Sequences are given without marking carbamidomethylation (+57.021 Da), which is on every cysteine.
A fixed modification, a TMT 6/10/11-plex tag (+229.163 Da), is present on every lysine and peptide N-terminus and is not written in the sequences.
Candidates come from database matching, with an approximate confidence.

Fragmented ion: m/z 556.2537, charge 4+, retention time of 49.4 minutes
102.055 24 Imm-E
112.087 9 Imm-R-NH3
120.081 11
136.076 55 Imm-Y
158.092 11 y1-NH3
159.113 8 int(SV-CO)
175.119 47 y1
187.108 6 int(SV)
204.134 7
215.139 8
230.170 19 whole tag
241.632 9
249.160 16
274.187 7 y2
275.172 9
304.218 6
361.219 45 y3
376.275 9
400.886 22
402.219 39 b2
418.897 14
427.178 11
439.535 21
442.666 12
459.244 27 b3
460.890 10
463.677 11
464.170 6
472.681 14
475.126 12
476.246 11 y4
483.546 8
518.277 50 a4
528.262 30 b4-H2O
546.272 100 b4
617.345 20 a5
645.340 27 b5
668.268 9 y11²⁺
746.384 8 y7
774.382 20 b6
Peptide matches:
#1 GDGSVELYLDCAQADSVR and a calcium ion in place of two protons (+37.947 Da), position not fixed by the fragments [high, 90%]
Organism: Mus musculus
Measured neutral mass: 2220.986 Da

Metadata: The sample was taken from Mus musculus. The sample: strain: C57BL/6 background; material: tibialis anterior muscle; health: mixed: healthy and Duchenne muscular dystrophy models; multiplexed genotypes: wild type, mdx, mdx52 (3 mice each); fraction: IEF fraction 03. Protein cleavage by trypsin. Spectra were acquired by HCD fragmentation; the instrument was Q Exactive.